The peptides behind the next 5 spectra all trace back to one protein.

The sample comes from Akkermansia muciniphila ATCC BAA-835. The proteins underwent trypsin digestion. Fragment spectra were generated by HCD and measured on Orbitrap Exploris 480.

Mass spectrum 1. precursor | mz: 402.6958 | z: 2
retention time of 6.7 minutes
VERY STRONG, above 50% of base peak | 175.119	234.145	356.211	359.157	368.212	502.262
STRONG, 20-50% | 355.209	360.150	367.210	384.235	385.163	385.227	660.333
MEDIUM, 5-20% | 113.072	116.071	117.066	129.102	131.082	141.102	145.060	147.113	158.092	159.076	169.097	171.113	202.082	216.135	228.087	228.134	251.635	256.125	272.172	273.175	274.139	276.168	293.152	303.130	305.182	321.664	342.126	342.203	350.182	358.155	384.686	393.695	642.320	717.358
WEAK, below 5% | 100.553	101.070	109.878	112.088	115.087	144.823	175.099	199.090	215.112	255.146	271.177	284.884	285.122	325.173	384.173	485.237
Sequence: SGGTPETR
Confidence: 99%
Labelled peaks: y1 = 175.12 | y2 = 276.17 | y4 = 502.26 | y4^2 = 251.64 | y6 = 660.33 | y7 = 717.36 | b2 = 145.06 | b3 = 202.08 | b4 = 303.13 | y1-NH3 = 158.09 | y4-NH3 = 485.24 | y5-H2O^2 = 293.15 | y6-H2O = 642.32 | y6-H2O^2 = 321.66 | b4-H2O = 285.12 | a2 = 117.07 | p-H2O^2 = 393.70 | imm R-NH3 = 112.09

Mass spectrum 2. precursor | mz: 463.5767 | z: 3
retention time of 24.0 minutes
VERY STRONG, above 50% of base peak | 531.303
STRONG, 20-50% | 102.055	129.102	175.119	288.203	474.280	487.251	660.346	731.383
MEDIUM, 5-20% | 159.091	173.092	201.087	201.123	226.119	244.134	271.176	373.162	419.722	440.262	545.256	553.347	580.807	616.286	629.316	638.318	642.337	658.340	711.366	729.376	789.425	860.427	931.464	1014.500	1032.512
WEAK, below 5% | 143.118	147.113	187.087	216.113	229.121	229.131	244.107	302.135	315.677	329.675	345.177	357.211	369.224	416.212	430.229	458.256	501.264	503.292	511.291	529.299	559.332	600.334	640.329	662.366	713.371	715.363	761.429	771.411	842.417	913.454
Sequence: LDKTAEAEGWLR
Confidence: 99%
Labelled peaks: y1 = 175.12 | y2 = 288.20 | y3 = 474.28 | y4 = 531.30 | y5 = 660.35 | y6 = 731.38 | y7 = 860.43 | y8 = 931.46 | y9 = 1032.51 | y10^2 = 580.81 | y11^2 = 638.32 | b2 = 229.12 | b3 = 357.21 | b4 = 458.26 | b5 = 529.30 | b6 = 658.34 | b6^2 = 329.68 | b7 = 729.38 | y2-NH3 = 271.18 | y3-NH3^2 = 229.13 | y5-H2O = 642.34 | y6-H2O = 713.37 | y7-H2O = 842.42 | y8-H2O = 913.45 | y9-H2O = 1014.50 | y11-H2O^2 = 629.32 | b5-H2O = 511.29 | b6-H2O = 640.33 | b7-H2O = 711.37 | a2 = 201.12 | TA internal = 173.09 | AE internal = 201.09 | GW-CO internal = 216.11 | GW internal = 244.11 | TAE internal = 302.14 | DKT internal = 345.18 | DKTA internal = 416.21 | KTAE internal = 430.23 | imm E = 102.06 | imm W = 159.09

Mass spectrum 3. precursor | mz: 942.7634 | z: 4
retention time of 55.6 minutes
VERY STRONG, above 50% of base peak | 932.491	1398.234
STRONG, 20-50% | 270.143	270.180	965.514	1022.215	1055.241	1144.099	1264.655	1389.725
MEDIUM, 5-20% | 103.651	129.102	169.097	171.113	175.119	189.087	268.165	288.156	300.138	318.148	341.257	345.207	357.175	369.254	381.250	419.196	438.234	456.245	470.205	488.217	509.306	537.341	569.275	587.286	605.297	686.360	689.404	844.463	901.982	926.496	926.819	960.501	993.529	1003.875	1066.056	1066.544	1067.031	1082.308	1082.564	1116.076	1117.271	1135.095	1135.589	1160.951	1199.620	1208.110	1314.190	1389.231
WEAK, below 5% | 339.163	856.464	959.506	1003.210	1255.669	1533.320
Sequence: TSVMSVVGLVPAVLQGVNVDDLLEGARLMDEKTRR
Confidence: 99%
Labelled peaks: y1 = 175.12 | y5 = 689.40 | y5^2 = 345.21 | y14^2 = 844.46 | y15^2 = 901.98 | y16^2 = 959.51 | y18^2 = 1066.06 | y20^2 = 1144.10 | y21^2 = 1208.11 | y22^2 = 1264.66 | y23^2 = 1314.19 | y25^2 = 1398.23 | y25^3 = 932.49 | y26^3 = 965.51 | y27^3 = 1003.21 | y28^3 = 1022.22 | y29^3 = 1055.24 | y31^3 = 1117.27 | y32^3 = 1160.95 | b2 = 189.09 | b3 = 288.16 | b4 = 419.20 | b6 = 605.30 | y20-H2O^2 = 1135.10 | y20-NH3^2 = 1135.59 | y21-NH3^2 = 1199.62 | y22-H2O^2 = 1255.67 | y25-H2O^2 = 1389.23 | y25-NH3^2 = 1389.73 | b3-H2O = 270.14 | b5-H2O = 488.22 | b6-H2O = 587.29 | b7-H2O = 686.36 | b9-H2O = 856.46 | PA internal = 169.10 | GL internal = 171.11 | VPA internal = 268.17 | VGL internal = 270.18 | SVM-H2O internal = 300.14 | SVM internal = 318.15 | LVPA internal = 381.25 | PAVLQ internal = 509.31

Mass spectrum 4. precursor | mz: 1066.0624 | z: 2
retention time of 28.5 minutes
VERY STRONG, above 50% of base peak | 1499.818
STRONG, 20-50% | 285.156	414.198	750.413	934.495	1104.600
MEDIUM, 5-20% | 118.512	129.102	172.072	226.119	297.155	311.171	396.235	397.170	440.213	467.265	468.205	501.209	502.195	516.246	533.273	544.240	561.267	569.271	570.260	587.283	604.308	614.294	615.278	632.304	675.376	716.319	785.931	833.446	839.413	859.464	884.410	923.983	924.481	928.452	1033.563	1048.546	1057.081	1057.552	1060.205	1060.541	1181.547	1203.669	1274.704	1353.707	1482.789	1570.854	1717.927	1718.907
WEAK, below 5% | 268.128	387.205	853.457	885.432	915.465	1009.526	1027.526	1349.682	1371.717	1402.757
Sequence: NGLEFAPQAVAVTGTGSRLDK
Confidence: 99%
Labelled peaks: y6 = 675.38 | y8 = 833.45 | y9 = 934.50 | y10 = 1033.56 | y11 = 1104.60 | y12 = 1203.67 | y13 = 1274.70 | y14 = 1402.76 | y15 = 1499.82 | y15^2 = 750.41 | y16 = 1570.85 | y16^2 = 785.93 | y17 = 1717.93 | y17^2 = 859.46 | y18^2 = 923.98 | b2 = 172.07 | b3 = 285.16 | b4 = 414.20 | b5 = 561.27 | b6 = 632.30 | b9 = 928.45 | b10 = 1027.53 | y1-H2O = 129.10 | y15-NH3 = 1482.79 | y18-NH3^2 = 915.47 | b3-NH3 = 268.13 | b4-NH3 = 397.17 | b5-NH3 = 544.24 | b6-H2O = 614.29 | b6-NH3 = 615.28 | a5 = 533.27 | a6 = 604.31 | p-NH3^2 = 1057.55 | PQ internal = 226.12 | APQ internal = 297.16 | y18^2 isotope = 924.48

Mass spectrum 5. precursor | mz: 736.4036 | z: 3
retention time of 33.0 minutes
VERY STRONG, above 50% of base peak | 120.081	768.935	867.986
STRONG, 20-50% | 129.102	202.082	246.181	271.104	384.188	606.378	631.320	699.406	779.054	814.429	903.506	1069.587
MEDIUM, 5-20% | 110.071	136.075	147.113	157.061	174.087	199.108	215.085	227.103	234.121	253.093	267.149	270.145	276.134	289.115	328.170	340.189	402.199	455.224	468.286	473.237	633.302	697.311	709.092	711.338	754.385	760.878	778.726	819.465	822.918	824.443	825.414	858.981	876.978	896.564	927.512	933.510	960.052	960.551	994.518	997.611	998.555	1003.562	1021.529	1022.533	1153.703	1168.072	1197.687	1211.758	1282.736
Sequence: NSSLAPTPELKAAIDGPLADVK
Confidence: 99%
Labelled peaks: y1 = 147.11 | y2 = 246.18 | y7 = 699.41 | y8 = 814.43 | y9 = 927.51 | y10 = 998.56 | y11 = 1069.59 | y12 = 1197.69 | y15^2 = 768.94 | y16^2 = 819.47 | y17^2 = 867.99 | y18^2 = 903.51 | y19^2 = 960.05 | y20^2 = 1003.56 | b2 = 202.08 | b3 = 289.12 | b4 = 402.20 | b5 = 473.24 | y1-H2O = 129.10 | y17-H2O^2 = 858.98 | b3-H2O = 271.10 | b4-H2O = 384.19 | b5-H2O = 455.22 | b21-NH3^2 = 1022.53 | a2 = 174.09 | PT internal = 199.11 | PE internal = 227.10 | APT internal = 270.15 | PEL internal = 340.19 | PELK internal = 468.29 | y19^2 isotope = 960.55

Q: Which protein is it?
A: Glucose-6-phosphate isomerase (pgi, B2UNS2).

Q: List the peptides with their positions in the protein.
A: NSSLAPTPELKAAIDGPLADVK (71-92), SGGTPETR (171-178), NGLEFAPQAVAVTGTGSRLDK (191-211), LDKTAEAEGWLR (209-220), TSVMSVVGLVPAVLQGVNVDDLLEGARLMDEKTRR (232-266).

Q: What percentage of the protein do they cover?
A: covered=95; length=515 residues; coverage=18%